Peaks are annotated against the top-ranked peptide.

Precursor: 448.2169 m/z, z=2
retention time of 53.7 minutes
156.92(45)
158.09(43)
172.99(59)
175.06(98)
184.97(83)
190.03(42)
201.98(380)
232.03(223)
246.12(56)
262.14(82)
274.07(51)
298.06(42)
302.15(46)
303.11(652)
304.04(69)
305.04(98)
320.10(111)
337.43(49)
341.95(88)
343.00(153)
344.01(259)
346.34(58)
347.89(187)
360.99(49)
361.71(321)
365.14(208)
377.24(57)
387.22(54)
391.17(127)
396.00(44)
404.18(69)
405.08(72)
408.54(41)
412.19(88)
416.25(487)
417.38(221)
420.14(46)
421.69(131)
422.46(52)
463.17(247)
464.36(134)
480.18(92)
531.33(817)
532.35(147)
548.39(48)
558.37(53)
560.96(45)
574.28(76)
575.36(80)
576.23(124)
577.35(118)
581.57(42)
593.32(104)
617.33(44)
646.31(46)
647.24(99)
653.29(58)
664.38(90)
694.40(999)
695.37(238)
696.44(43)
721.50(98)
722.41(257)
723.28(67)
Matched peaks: 175.06 = y1, 232.03 = y2, 303.11 = y3, 416.25 = y4, 531.33 = y5, 694.40 = y6, 201.98 = b2, 365.14 = b3, 480.18 = b4, 593.32 = b5, 664.38 = b6, 721.50 = b7, 184.97 = b2-NH3, 463.17 = b4-NH3, 575.36 = b5-H2O, 576.23 = b5-NH3, 646.31 = b6-H2O, 647.24 = b6-NH3, 347.89 = y6^2 or b3-NH3, 532.35 = y5 M+1, 695.37 = y6 M+1
First choice: SNYDLAGR, probability 99%
Formula: C37H58N12O14; Monoisotopic mass: 894.4195 Da; Mass error: -0.3 ppm; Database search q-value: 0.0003; Neutral mass: 894.419 Da; Order not shown by the fragments: S1-N2

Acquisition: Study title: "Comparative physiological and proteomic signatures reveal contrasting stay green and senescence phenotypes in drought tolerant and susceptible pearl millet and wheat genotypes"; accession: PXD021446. The study covers Triticum aestivum and [Pennisetum] glaucum subsp. monodii. Experimental condition: extract: total protein, SDS-PAGE pre-fractionated, in-gel tryptic digest. Proteolytic enzyme: trypsin. Fragment spectra were generated by CID and measured on LTQ Orbitrap Elite. Expect fragment mass errors of up to 0.5 m/z.